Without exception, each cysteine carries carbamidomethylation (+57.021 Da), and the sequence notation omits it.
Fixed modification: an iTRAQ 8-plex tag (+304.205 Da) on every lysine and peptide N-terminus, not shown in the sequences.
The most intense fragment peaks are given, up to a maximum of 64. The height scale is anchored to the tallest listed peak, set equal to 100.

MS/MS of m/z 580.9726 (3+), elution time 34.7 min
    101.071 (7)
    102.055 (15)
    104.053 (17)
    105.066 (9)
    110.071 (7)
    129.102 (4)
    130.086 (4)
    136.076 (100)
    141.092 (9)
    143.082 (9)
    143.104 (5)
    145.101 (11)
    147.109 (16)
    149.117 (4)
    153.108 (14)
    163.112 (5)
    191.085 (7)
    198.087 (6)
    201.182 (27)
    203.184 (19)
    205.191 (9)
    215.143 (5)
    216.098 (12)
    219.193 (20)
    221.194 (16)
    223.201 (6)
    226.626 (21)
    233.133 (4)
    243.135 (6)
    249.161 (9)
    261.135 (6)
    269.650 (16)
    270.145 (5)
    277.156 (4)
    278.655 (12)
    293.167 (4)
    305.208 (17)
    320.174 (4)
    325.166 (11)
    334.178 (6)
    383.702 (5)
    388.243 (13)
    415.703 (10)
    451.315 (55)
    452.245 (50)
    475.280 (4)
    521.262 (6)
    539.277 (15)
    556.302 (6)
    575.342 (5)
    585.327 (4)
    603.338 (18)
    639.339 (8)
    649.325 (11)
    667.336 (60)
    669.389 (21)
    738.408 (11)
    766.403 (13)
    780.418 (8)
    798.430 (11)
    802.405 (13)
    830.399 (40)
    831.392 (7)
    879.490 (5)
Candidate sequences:
1. M(ox)SQYLESMK 0.99
Modifications: oxidation on M1
Calculated monoisotopic mass: 1739.9048 Da
Matched intensity: 58%
Cleavages seen: 7 of 8
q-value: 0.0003
Order not fixed by the main ion series: S7-M8
Fragment ions:
136.076 Y immonium
667.336 b3
451.315 y1
452.245 b1
830.399 b4
669.389 y3
603.338 b3-64
104.053 M immonium
305.208 cleaved tag
539.277 b2
102.055 E immonium
766.403 b4-64
802.405 a4
216.098 internal SQ
798.430 y4
649.325 b3-18
639.339 a3
780.418 y4-18
101.071 Q immonium
521.262 b2-18
198.087 internal SQ-18
243.135 internal LE
879.490 b5-64
475.280 b2-64

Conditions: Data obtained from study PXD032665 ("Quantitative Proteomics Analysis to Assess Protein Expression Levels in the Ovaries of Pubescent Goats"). Species of origin: Capra hircus. Conditions of this sample: strain: Anhui white goat; material: ovary; itraq mix: prepubertal and pubertal ovaries. Peptides were produced with trypsin as the protease. Spectrometer: Q Exactive HF.